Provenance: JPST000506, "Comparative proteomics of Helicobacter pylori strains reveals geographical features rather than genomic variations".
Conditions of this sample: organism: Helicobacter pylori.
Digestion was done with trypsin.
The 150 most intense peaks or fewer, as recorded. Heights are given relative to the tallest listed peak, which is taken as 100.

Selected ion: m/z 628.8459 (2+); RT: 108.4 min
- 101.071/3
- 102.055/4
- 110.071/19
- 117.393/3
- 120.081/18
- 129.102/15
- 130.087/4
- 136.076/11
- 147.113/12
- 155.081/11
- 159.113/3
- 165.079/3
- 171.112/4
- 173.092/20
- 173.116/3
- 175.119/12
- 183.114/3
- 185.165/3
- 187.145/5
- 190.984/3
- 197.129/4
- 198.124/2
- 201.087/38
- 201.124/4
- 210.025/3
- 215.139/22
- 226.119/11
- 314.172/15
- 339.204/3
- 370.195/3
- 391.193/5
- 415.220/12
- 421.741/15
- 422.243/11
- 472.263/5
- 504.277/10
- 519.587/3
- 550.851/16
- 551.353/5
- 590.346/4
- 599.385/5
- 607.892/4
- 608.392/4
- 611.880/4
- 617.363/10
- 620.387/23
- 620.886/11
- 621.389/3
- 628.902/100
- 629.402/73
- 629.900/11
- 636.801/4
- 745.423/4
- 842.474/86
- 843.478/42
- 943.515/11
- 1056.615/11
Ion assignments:
- y1 +R, 175.12
- y3 +SE, 391.19
- y4 +I, 504.28
- y5 +I, 617.36
- y6 +Q, 745.42
- y7 +P, 842.47
- y7^2+, 421.74
- y8 +T, 943.52
- y8^2+, 472.26
- y9 +L, 1056.62
- b2 +AE, 201.09
- b3 +L, 314.17
- b4 +T, 415.22
- a2, 173.09
- internal IS-H2O, 183.11
- internal LT-CO, 187.15
- internal LT-H2O, 197.13
- internal PQ-CO, 198.12
- internal IS, 201.12
- internal LT, 215.14
- internal PQ, 226.12
- internal PQI, 339.20
- imm. Q, 101.07
- imm. E, 102.06
- y7^2+ 13C, 422.24
- y7 13C, 843.48
Match: AELTPQIISER (confidence 0.99)
Modifications: none
Formula: C54H93N15O19
Theoretical neutral mass: 1255.6772 Da
Precursor error: +0.0 ppm
Matched intensity: 49%
Backbone bonds with an ion: 8 of 10
Protein's organism: Helicobacter pylori